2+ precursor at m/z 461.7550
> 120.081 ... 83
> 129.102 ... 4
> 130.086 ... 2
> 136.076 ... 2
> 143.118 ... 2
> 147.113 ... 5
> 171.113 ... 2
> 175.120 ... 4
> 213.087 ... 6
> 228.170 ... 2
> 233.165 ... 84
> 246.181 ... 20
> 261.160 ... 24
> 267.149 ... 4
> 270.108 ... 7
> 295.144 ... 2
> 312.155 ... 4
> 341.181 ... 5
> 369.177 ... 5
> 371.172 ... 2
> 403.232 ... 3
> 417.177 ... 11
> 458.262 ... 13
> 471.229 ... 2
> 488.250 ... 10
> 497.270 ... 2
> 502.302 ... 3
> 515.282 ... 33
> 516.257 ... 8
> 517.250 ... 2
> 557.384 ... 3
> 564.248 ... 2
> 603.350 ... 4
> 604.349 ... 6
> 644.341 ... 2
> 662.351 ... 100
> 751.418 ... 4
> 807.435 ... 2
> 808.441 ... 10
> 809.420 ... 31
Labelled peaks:
147.113: y1
246.181: y2
458.262: y4
515.282: y5
662.351: y6
809.420: y7
261.160: b2
129.102: y1-H2O
130.086: y1-NH3
228.170: y2-H2O
497.270: y5-H2O
644.341: y6-H2O
233.165: a2
213.087: internal-PD
267.149: internal-FF-CO
270.108: internal-GPD
295.144: internal-FF
312.155: internal-PDV
369.177: internal-GPDV
417.177: internal-FGPD
120.081: Imm-F
Peptide call: LFFGPDVK, probability 0.99
Modified residues: none | Formula: C46H67N9O11 | Intensity explained: 86% | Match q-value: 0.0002 | Order not fixed by the main ion series: P5-D6
Likely interfering peptide: LGFTVLDR, charge 2, m/z 460.76; its peaks: b2 171.113, y1 175.120, y3 403.232, y4 502.302, y5 603.350, y7 807.435

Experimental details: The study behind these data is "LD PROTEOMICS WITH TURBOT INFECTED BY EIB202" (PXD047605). The sample was prepared from Scophthalmus maximus. Sample details: material: liver lipid droplets; time: 48 hours post-injection; treatment: PBS injection (control). Protease used: trypsin. Instrument used: Q Exactive HF. Fragmentation used: HCD.